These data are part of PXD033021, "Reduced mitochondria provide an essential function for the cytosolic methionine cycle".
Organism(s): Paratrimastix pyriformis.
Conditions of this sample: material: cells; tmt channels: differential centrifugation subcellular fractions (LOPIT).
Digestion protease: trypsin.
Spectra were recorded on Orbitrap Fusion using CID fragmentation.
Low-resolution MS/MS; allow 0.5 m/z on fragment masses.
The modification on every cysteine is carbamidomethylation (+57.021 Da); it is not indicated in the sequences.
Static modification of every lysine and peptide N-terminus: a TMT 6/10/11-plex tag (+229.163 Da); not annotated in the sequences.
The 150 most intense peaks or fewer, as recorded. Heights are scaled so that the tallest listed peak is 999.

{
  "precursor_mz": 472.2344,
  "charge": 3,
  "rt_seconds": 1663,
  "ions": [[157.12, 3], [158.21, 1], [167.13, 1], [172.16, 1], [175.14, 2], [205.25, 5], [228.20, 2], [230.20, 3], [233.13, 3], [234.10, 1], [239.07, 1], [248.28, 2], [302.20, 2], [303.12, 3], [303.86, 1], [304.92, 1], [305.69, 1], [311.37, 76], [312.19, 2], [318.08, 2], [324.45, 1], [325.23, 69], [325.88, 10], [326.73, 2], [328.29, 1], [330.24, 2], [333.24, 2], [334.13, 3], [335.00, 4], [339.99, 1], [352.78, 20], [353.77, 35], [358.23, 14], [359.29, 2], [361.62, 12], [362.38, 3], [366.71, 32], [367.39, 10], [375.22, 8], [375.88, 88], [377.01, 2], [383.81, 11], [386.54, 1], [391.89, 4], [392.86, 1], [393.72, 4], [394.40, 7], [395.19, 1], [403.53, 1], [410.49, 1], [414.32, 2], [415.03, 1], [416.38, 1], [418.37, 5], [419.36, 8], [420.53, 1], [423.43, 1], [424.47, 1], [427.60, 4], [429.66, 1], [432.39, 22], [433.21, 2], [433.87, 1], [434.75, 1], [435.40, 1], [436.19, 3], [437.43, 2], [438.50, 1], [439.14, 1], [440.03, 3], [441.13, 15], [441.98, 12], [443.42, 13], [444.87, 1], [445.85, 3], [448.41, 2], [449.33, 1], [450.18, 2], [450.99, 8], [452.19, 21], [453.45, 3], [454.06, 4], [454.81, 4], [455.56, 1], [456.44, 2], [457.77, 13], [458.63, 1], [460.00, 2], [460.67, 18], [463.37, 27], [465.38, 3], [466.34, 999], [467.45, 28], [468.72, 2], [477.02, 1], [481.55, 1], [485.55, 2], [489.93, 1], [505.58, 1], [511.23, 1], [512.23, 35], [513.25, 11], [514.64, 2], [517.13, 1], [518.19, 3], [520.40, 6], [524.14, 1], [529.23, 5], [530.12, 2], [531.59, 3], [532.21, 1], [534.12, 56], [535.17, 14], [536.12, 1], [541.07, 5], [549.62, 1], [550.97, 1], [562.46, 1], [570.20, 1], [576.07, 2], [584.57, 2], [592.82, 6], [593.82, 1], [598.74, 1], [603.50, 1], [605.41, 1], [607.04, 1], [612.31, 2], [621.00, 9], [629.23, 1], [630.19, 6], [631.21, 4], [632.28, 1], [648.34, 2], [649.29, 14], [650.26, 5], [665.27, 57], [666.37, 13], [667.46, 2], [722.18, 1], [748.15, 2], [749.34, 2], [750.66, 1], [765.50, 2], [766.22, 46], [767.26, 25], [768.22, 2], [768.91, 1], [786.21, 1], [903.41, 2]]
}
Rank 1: QPGHTMAQCR
Confidence: 0.99
Matched intensity: 73%
Cleavages seen: 5 of 9
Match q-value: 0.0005
Source protein: protein-tyrosine-phosphatase (PAPYR_2310, A0ABQ8UQ43)
Residues: 376-385
Taxon: Paratrimastix pyriformis
Observed mass: 1413.681 Da
Peak assignments: 325.23 = b4^2; 366.71 = b5-18^2; 375.88 = b5^2; 432.39 = b6-18^2; 452.19 = y7^2; 463.37 = y3; 466.34 = p-18^3; 512.23 = b3; 513.25 = b3 iso1; 534.12 = y4; 535.17 = y4 iso1; 665.27 = y5; 666.37 = y5 iso1; 766.22 = y6; 767.26 = y6 iso1